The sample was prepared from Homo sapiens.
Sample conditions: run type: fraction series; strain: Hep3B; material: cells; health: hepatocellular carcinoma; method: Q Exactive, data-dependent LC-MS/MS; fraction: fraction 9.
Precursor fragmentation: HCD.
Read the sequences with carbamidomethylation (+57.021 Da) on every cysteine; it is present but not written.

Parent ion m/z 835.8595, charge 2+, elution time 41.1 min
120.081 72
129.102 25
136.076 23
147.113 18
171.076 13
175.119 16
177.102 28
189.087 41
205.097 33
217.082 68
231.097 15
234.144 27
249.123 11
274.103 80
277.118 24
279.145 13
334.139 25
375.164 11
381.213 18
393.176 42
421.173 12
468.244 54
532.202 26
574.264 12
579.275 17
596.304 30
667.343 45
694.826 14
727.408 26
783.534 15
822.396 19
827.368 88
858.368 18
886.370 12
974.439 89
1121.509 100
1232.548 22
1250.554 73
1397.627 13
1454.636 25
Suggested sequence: SEGFEFFCAQSFSK [99%]
PTMs: only the fixed ones | Chemical formula: C76H103N17O24S | Precursor error: -2.3 ppm | Bonds covered: 12 of 13 | Source protein: Aspartate aminotransferase, cytoplasmic (GOT1, P17174) | Observed mass: 1669.704 Da | Order taken from the database: S1-E2
Fragment matches:
* 1121.509 = y9
* 974.439 = y8
* 827.368 = y7
* 274.103 = b3
* 1250.554 = y10
* 120.081 = F immonium
* 217.082 = b2
* 468.244 = y4
* 667.343 = y6
* 393.176 = a4
* 189.087 = a2
* 205.097 = int. GF
* 596.304 = y5
* 177.102 = int. GF-CO
* 234.144 = y2
* 532.202 = b5-H2O
* 334.139 = int. EGF
* 1454.636 = y12
* 129.102 = y1-H2O
* 277.118 = int. FE
* 1232.548 = y10-H2O
* 381.213 = y3
* 147.113 = y1
* 579.275 = y5-NH3
* 1397.627 = y11
* 421.173 = b4
* 249.123 = int. FE-CO